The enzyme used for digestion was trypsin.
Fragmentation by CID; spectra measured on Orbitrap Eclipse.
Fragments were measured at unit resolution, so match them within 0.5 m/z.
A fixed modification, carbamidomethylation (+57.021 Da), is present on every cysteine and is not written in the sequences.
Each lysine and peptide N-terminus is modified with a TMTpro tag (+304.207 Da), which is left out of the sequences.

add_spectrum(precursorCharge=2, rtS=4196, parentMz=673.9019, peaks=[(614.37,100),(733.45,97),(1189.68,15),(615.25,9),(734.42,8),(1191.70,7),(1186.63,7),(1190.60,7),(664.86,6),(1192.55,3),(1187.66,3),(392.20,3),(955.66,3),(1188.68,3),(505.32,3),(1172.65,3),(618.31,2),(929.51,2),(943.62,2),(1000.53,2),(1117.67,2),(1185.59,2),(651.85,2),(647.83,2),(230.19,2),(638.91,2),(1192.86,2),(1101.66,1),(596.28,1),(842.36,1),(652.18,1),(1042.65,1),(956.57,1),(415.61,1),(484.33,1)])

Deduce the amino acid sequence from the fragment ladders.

The uncharged mass of the precursor at m/z 673.9019 (2+) is 1345.789 Da.

b ions: N-terminus first, starting mass one proton (1.007):
b1 392.20: +391.19 = S with the terminal +304.21
b2 505.32: +113.12 = L/I
b3 618.31: +112.99 = L/I
b4 733.45: +115.14 = D
b6 929.51: +196.06 = a gap that fits P + V (order open)
b7 1000.53: +71.02 = A
b8 1101.66: +101.13 = T
b9 1172.65: +70.99 = A
What is left from the last b ion to MH+ less water: 156.14 = R

So far the sequence reads SLLD(196.06 Da)ATAR, with masses in place of the unread parts. Each L may be isoleucine.

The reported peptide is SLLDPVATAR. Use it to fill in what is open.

PV weighs 196.121, for the gap of 196.06.
The whole peptide comes to 1345.789 Da, against 1345.789 measured.

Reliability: confident
Peaks accounted for:
mz,ion
614.37,y6
955.66,y9
392.20,b1
505.32,b2
618.31,b3
733.45,b4
929.51,b6
1000.53,b7
1101.66,b8
1172.65,b9
596.28,y6-H2O
664.86,parent-H2O^2+
615.25,y6 iso1
734.42,b4 iso1
956.57,y9 iso1